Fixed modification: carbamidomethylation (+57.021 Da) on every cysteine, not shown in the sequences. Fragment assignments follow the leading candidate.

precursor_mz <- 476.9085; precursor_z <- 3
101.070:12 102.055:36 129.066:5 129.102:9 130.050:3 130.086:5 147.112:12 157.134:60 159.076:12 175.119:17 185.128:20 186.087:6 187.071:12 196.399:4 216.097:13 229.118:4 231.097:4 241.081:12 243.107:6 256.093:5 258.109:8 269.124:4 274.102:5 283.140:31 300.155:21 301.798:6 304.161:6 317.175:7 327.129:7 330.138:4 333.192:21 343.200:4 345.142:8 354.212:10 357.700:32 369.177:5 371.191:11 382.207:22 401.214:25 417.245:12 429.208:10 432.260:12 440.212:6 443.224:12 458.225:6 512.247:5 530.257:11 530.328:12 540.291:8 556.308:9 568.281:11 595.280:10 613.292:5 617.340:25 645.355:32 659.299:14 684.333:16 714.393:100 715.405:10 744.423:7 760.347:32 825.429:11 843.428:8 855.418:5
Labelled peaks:
147.112,y1
333.192,y2
432.260,y3
617.340,y5
714.393,y6
357.700,y6^2
843.428,y7
185.128,b2
300.155,b3
371.191,b4
458.225,b5
129.102,y1-18
130.086,y1-17
825.429,y7-18
440.212,b5-18
157.134,a2
343.200,a4
159.076,internal AS
186.087,internal GQ
187.071,internal DA
216.097,internal SQ
229.118,internal ID
256.093,internal DAS-18
258.109,internal QE
274.102,internal DAS
283.140,internal PGQ
327.129,internal SQE-18
345.142,internal SQE
382.207,internal PGQV
101.070,Imm-Q
102.055,Imm-E
Best candidate: AIDASQEPGQVWK, secure, 99%
Modifications: none | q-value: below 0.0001 | Species: Sordaria macrospora | Precursor neutral mass: 1427.704 Da

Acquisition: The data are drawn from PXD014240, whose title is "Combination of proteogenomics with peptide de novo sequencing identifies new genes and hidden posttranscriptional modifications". Taxonomy: Sordaria macrospora. Sample conditions: strain: R19027 (wild type); genotype: wild type; genome: PRJNA391581; material: mycelium; time: 7 days; medium: BMM liquid medium; method: trypsin digestion, pH 8. Digestion: trypsin.